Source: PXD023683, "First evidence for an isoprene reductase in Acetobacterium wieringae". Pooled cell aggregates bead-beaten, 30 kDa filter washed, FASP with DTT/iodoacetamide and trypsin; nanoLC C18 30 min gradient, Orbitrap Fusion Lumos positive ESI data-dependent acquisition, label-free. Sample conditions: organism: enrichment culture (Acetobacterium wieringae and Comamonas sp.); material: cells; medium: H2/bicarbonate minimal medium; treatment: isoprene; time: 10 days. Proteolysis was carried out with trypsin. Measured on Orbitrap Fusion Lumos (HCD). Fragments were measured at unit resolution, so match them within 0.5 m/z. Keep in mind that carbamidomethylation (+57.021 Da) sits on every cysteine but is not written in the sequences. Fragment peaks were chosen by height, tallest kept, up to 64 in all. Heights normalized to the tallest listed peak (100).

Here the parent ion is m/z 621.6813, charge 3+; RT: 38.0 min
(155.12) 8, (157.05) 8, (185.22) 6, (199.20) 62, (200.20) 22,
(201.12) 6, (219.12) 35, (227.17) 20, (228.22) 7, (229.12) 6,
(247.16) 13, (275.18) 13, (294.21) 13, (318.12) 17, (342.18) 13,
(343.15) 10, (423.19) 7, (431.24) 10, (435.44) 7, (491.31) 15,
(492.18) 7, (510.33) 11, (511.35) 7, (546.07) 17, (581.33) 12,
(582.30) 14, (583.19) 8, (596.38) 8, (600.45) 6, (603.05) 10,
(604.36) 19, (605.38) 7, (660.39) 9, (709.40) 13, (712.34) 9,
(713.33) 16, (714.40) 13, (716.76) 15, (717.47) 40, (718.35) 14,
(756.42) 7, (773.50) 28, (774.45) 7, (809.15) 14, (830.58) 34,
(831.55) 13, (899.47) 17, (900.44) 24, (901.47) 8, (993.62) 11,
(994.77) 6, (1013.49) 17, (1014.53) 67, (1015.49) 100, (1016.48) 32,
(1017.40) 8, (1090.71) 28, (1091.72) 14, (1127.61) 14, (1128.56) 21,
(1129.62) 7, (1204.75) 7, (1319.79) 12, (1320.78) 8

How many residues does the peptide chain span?
The peptide has 16 residues.

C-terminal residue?
Lysine (K)

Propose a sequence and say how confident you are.
M[+15.9949]VAILDNPYILITDKK, secure

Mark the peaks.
{"219.12": "a2", "247.16": "b2", "275.18": "y2", "318.12": "b3", "431.24": "b4", "491.31": "y4", "546.07": "y9++", "603.05": "y10++", "604.36": "y5", "605.38": "y5 13C", "660.39": "y11++", "716.76": "y12++", "717.47": "y6", "718.35": "y6 13C", "756.42": "b7-NH3", "773.50": "b7 or y13++", "809.15": "y14++", "830.58": "y7", "831.55": "y7 13C", "993.62": "y8", "994.77": "y8 13C", "1015.49": "b9-H2O", "1016.48": "b9-H2O 13C", "1090.71": "y9", "1091.72": "y9 13C", "1128.56": "b10-H2O", "1204.75": "y10", "1319.79": "y11", "1320.78": "y11 13C"}

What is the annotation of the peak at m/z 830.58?
The ion observed at m/z 830.58 is y7. It represents the last 7 residues (ILITDKK), charge 1+.

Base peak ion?
What appears at m/z 1015.49 is b9-H2O, namely the first 9 residues (MVAILDNPY), charge 1+ after loss of water.